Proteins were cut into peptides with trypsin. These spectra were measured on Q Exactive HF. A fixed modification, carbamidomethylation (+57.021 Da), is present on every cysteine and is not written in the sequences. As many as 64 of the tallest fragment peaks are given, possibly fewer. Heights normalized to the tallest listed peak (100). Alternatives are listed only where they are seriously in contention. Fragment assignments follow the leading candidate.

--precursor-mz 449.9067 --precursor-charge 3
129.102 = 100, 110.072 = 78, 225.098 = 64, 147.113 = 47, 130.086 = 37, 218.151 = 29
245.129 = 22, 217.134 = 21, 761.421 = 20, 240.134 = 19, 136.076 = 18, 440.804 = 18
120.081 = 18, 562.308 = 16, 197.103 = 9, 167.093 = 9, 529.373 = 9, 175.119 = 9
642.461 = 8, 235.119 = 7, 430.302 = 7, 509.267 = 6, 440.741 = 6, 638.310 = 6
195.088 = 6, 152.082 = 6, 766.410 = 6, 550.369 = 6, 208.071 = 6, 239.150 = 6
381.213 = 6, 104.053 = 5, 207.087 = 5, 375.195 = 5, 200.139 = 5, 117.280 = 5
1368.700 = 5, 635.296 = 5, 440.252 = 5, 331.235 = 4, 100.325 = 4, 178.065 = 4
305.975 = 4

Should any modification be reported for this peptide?
None.

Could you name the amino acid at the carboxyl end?
Residue: lysine (K).

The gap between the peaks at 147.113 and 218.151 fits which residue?
The residue mass of alanine (A) is 71.037, which matches the gap of 71.038.

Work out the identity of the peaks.
y1 at 147.113; y2 at 218.151; y4 at 509.267; y5 at 638.310; y6 at 766.410; y7++ at 440.252; y9++ at 562.308; b2 at 225.098; y1-H2O at 129.102; y1-NH3 at 130.086; y2-H2O at 200.139; y6-NH3++ at 375.195; b2-H2O at 207.087; a2 at 197.103; internal PF-CO at 217.134; internal HP at 235.119; internal PF at 245.129; immonium H at 110.072; immonium F at 120.081; immonium Y at 136.076

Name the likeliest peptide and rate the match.
* SHPFIKEYQAK, probability 0.99